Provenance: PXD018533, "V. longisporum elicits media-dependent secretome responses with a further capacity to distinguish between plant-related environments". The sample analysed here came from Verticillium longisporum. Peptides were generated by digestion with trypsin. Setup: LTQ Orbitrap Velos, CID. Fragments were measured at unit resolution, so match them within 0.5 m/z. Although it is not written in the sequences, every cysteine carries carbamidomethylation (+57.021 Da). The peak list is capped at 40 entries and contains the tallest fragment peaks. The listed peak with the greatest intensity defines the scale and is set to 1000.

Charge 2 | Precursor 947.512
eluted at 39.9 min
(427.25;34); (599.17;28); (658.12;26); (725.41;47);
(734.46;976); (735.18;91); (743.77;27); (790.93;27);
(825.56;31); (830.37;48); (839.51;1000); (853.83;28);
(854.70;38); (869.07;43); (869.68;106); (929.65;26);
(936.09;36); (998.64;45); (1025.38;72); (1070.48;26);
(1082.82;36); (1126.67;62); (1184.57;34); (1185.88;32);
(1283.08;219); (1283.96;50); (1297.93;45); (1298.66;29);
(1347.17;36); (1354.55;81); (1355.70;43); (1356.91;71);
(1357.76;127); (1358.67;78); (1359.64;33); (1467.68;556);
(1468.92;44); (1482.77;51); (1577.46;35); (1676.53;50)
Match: SEPIPE(+14.02)TQEGPVTVVVAK, probability 80%; or none of these, probability 20%
Neutral mass: 1893.009 Da
Explained peaks: 839.51 (y16^2+), 734.46 (y14^2+), 1467.68 (y14), 869.68 (y9), 1025.38 (b9), 1126.67 (y11), 725.41 (y14-H2O^2+), 998.64 (y10), 427.25 (b4), 790.93 (y15^2+)